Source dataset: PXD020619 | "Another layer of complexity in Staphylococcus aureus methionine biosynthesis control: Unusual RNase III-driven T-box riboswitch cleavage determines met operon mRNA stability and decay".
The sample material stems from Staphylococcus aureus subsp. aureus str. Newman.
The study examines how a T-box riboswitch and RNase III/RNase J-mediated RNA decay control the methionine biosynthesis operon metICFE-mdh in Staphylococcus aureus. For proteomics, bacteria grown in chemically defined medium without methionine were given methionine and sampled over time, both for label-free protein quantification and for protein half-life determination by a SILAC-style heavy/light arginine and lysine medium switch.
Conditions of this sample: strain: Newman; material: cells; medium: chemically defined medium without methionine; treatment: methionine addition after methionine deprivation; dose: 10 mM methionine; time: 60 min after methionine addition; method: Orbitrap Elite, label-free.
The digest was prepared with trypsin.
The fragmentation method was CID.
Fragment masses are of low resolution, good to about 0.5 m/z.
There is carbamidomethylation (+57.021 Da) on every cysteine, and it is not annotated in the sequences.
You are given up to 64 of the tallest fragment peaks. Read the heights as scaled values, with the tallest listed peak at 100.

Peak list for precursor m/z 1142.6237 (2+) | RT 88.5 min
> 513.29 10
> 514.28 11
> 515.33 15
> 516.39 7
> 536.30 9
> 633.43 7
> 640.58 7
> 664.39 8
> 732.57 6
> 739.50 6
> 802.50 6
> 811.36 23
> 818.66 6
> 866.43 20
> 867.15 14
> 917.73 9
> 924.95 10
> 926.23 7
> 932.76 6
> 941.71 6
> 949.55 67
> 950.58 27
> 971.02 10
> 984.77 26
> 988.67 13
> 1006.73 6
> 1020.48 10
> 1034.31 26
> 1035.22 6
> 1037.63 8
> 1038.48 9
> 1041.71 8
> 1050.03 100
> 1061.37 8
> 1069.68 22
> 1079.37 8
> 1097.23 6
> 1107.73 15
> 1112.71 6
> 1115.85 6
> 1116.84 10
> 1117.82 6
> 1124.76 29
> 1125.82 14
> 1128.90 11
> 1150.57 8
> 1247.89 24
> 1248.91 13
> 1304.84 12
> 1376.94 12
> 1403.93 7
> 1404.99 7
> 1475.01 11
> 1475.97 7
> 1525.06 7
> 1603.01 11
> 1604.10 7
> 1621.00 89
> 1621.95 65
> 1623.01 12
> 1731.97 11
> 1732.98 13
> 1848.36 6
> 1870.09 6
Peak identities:
ion	m/z
y19 2+	1050.03
y15	1621.00
y9	949.55
y15 isotope	1621.95
y9 isotope	950.58
b18 2+	984.77
b19 2+	1034.31
y12	1247.89
y15 2+	811.36
b20 2+	1069.68
b16 isotope	1732.98
y12 isotope	1248.91
y13	1376.94
b16	1731.97
y15-H2O	1603.01
b9-NH3	1020.48
y11-H2O	1116.84
y17 2+	924.95
b5	536.30
b9	1037.63
b6	664.39
b10	1150.57
y6	640.58
y15-H2O isotope	1604.10
y9-NH3	932.76
y7	739.50
Call: ADSYVQPFEIGKPIVSHVVAK
Match confidence: 0.99
Competing matches: none in contention
Calculated mass: 2283.2263 Da; Matched intensity: 63%; Protein: Uncharacterized protein (NWMN_2091, A0A0H3KI57); Location: 56-76; Protein's organism: Staphylococcus aureus; Order not fixed by the main ion series: A1-D2, S3-Y4, P7-F8, G11-K12, P13-I14, H17-V18